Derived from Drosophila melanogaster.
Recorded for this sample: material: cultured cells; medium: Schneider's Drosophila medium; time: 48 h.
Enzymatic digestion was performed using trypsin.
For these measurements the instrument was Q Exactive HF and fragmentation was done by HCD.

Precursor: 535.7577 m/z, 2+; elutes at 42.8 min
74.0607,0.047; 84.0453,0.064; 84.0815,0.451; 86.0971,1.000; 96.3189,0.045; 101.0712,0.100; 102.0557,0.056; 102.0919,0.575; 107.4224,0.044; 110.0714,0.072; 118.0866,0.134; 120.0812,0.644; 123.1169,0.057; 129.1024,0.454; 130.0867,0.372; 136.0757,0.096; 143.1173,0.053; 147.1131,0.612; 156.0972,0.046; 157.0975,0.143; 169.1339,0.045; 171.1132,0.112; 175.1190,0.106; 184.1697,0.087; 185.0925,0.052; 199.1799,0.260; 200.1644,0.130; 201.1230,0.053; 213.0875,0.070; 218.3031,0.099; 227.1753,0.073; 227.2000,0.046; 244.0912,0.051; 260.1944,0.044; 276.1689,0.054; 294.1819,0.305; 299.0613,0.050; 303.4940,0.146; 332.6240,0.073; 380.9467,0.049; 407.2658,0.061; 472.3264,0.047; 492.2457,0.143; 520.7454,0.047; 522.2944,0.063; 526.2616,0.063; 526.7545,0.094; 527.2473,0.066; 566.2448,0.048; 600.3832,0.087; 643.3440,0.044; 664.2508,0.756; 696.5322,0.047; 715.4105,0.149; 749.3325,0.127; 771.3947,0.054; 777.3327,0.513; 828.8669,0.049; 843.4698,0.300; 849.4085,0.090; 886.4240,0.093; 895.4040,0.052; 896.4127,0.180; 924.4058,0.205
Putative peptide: SPDQVDIFK + a sodium ion in place of a proton (+21.982 Da) (site open)
Certainty: probable, 90%
Ions assigned:
y1: 147.1131
y2: 294.1819
y3: 407.2658
y5: 643.3440
y6: 771.3947
y7: 886.4240
y8++: 492.2457
b2: 185.0925
b5: 527.2473
b6: 664.2508
b7: 777.3327
b8: 924.4058
y1-H2O: 129.1024
y1-NH3: 130.0867
y2-H2O: 276.1689
y4-H2O: 526.2616
a2: 157.0975
a8: 896.4127
precursor-H2O++: 526.7545
internal PD: 213.0875
internal DQ: 244.0912
Q-NH3 immonium: 84.0453
K-NH3 immonium: 84.0815
L/I immonium: 86.0971
Q immonium: 101.0712
F immonium: 120.0812